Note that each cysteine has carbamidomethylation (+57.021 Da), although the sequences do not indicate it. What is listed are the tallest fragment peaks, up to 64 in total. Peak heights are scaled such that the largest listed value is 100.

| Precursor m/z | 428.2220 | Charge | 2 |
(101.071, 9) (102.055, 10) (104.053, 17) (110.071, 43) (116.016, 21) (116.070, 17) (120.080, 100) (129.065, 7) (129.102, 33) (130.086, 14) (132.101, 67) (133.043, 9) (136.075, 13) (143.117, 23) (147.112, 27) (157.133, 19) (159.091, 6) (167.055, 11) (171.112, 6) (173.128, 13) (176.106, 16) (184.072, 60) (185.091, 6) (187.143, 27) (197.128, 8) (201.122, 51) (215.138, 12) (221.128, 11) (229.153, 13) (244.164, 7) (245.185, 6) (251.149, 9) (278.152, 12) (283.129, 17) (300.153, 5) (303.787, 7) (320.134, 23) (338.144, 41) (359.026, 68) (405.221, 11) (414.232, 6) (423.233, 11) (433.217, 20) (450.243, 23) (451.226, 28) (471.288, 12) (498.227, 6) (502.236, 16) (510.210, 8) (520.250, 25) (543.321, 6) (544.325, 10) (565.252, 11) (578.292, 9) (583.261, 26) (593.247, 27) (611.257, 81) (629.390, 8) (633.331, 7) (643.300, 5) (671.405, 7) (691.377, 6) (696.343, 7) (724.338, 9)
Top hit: EAHLCIL, very likely
Precursor mass error: -3.0 ppm
Share of listed intensity explained: 33%
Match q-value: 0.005
Observed mass: 854.429 Da
Order not fixed by the main ion series: E1-H3
Fragment ions: 102.055 = a_1; 110.071 = immonium H; 132.101 = y_1; 133.043 = immonium C(cam); 245.185 = y_2; 320.134 = b_3-H2O; 338.144 = b_3; 423.233 = a_4; 433.217 = b_4-H2O; 451.226 = b_4; 583.261 = a_5; 593.247 = b_5-H2O; 611.257 = b_5; 696.343 = a_6; 724.338 = b_6

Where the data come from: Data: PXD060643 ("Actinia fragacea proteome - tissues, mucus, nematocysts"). The sample comes from Actinia fragacea. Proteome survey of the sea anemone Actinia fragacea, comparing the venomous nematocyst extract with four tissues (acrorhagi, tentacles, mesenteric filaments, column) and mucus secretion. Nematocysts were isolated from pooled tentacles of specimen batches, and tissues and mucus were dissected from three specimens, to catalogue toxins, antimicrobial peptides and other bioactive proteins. Sample conditions: extract: SDT buffer protein extract, trypsin digest. Cleaved with trypsin. Setup: Q Exactive HF, HCD.